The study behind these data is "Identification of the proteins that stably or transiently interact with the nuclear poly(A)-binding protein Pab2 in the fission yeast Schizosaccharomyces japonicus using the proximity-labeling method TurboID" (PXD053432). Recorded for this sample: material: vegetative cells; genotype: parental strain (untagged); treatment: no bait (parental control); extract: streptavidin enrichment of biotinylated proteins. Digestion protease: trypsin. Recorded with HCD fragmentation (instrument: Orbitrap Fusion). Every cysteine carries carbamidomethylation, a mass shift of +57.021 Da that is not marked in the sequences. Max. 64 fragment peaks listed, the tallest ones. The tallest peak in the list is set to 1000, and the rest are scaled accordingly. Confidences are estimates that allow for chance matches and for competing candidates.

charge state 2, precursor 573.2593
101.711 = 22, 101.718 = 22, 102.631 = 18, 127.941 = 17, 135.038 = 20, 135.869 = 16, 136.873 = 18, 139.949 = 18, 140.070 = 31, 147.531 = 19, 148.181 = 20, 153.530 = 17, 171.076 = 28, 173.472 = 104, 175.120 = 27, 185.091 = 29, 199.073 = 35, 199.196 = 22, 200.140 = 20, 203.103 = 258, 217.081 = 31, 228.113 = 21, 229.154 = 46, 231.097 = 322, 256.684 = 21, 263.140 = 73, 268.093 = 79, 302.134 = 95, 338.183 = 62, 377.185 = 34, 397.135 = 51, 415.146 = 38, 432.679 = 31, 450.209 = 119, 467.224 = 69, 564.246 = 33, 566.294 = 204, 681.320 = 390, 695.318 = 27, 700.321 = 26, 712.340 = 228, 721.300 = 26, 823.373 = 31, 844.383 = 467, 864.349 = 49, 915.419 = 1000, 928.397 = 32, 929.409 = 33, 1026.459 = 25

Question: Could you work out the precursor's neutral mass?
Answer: Evaluating 2 × (m/z − 1.00728) gives 1144.504 Da.

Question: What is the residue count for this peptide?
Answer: 9 amino acid residues.

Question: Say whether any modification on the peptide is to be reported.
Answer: No, there is none to report.

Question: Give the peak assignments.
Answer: 175.120 = y1 | 338.183 = y2 | 467.224 = y3 | 566.294 = y4 | 681.320 = y5 | 844.383 = y6 | 915.419 = y7 | 231.097 = b2 | 302.134 = b3 | 1026.459 = y8-H2O | 203.103 = a2

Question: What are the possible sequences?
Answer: TEAYDVEYR
Posterior probability: 99%

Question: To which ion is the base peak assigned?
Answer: That peak, m/z 915.419, is y7: the last 7 residues (AYDVEYR), charge 1+.

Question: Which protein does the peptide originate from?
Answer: 60S ribosomal protein L7 (rpl701, B6K472), residues 56 to 64.